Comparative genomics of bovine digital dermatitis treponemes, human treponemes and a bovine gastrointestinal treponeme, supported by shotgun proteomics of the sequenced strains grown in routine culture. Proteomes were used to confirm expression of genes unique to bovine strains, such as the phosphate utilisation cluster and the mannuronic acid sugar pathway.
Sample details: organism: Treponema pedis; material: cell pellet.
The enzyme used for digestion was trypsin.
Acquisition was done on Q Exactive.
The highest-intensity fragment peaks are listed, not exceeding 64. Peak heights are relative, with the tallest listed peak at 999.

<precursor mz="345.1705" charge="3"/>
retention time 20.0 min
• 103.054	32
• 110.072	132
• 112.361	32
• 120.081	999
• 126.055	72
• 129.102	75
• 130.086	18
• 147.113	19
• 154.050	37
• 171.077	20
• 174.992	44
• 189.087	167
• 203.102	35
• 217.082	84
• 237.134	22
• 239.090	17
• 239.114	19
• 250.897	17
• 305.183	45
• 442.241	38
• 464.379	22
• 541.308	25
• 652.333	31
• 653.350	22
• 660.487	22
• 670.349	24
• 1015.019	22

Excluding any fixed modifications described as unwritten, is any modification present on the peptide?
Negative.

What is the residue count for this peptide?
Residue count: 9.

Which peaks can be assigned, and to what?
147.113 = y1; 305.183 = y3; 442.241 = y4; 541.308 = y5; 670.349 = y6; 129.102 = y1-H2O; 130.086 = y1-NH3; 189.087 = internal SE-CO; 217.082 = internal SE; 237.134 = internal VH; 239.114 = internal HT; 110.072 = Imm-H; 120.081 = Imm-F

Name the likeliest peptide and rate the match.
FSEEVHTGK
Chance of being right: 0.99

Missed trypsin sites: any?
No missed cleavages.